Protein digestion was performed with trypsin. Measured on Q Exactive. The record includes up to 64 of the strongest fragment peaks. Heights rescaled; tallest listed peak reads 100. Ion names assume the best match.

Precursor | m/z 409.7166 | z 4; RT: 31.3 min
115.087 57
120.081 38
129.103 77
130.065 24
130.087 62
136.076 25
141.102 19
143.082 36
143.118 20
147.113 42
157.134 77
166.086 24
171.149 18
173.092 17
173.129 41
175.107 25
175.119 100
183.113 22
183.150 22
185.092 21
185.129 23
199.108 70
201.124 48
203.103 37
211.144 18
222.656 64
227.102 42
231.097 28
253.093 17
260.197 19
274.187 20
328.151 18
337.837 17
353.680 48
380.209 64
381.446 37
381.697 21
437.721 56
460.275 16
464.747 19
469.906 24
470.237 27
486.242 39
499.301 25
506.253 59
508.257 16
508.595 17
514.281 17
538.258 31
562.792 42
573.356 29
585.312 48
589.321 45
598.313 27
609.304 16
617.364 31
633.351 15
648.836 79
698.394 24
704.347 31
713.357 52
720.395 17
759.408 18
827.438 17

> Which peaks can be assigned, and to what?
y1: 175.119
a2: 183.150
b2: 211.144
y3++: 222.656
int PET: 328.151
y8+++: 337.837
y6++: 380.209
y13++++: 381.446
y13++++ M+1: 381.697
y7++: 437.721
y8++: 506.253
y13+++: 508.257
y13+++ M+1: 508.595
y9++: 562.792
y10++: 598.313
y11++: 648.836
y12-H2O++: 704.347
y12++: 713.357
y6: 759.408

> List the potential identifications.
LPETALHDGEELRR
Assignment confidence: 99%